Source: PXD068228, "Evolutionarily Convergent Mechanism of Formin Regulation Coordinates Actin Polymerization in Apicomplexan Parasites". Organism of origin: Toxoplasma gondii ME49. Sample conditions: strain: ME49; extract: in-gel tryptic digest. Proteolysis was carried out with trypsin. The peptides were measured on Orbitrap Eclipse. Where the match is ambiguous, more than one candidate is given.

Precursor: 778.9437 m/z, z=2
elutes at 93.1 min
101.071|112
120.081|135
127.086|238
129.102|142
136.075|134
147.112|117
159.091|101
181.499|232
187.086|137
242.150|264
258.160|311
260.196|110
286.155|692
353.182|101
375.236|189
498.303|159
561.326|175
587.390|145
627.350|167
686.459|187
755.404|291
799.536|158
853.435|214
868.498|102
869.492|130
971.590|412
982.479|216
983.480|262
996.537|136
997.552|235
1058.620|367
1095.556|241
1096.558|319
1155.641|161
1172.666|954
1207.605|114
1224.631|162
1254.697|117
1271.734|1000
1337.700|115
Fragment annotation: 375.236 y3 +SLR | 587.390 y5 +LV | 686.459 y6 +V | 799.536 y7 +I | 971.590 y9 +GD | 1058.620 y10 +S | 1172.666 y11 +N | 1271.734 y12 +V | 286.155 b2 +VW | 1155.641 y11-NH3 | 1254.697 y12-NH3 | 258.160 a2 | 159.091 immonium W
Candidate sequences:
1. VWVNSGDIVLVSLR (confidence 99%)
Formula: C71H117N19O20
Precursor mass error: +0.4 ppm
Matched intensity: 50%
Bond coverage: 8 of 13
Protein match: Eukaryotic translation initiation factor 4C (TGME49_262720, A0A125YPW4)
Residues: 69-82
Protein's organism: Toxoplasma gondii
Precursor neutral mass: 1555.873 Da
Apparently also in the isolation window: KNAALEQLQLQLEYETAELK [z=3] - 147.112 y1 | 260.196 y2 | 498.303 b5 | 561.326 y5 | 627.350 b6 | 755.404 b7 | 853.435 y7 | 982.479 y8 | 1095.556 y9